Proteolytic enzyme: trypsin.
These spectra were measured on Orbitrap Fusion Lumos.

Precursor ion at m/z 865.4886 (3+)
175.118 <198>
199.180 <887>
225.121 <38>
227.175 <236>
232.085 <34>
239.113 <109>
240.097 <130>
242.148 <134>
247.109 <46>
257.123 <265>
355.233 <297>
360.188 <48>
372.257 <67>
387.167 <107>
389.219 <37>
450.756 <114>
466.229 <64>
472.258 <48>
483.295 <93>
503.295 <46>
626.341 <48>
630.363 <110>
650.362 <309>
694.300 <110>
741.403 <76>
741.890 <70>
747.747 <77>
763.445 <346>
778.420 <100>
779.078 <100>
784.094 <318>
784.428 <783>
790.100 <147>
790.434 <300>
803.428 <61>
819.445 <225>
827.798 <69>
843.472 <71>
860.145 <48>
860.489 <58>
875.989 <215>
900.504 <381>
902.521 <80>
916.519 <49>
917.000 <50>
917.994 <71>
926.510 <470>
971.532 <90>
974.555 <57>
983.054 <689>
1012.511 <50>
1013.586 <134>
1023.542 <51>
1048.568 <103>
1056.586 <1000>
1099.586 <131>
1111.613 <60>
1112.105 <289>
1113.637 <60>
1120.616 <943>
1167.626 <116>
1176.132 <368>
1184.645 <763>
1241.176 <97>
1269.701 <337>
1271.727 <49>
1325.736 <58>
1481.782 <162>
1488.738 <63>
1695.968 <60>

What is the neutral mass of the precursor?
Computed: 2593.444 Da. Method: (m/z − 1.00728) × 3.

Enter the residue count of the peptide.
Peptide length = 21 residues.

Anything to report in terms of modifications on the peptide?
Negative.

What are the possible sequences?
#1 LIQQFLTLRPDQQLHIFNTLR, 0.99

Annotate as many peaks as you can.
mz,ion
175.118,y1+
199.180,a2+
227.175,b2+
242.148,int(IQ)
257.123,int(QQ)
355.233,b3+
389.219,int(QFL)
450.756,y7++
483.295,b4+
503.295,y4+
630.363,b5+
650.362,y5+
763.445,y6+
790.100,y19+++
790.434,y19+++ M+1
819.445,y13++
827.798,y20+++
875.989,y14++
900.504,y7+
916.519,b15++
917.994,y15-NH3++
926.510,y15++
983.054,y16++
1013.586,y8+
1056.586,y17++
1111.613,y18-H2O++
1112.105,y18-NH3++
1120.616,y18++
1176.132,y19-NH3++
1184.645,y19++
1241.176,y20++
1269.701,y10+
1481.782,y12+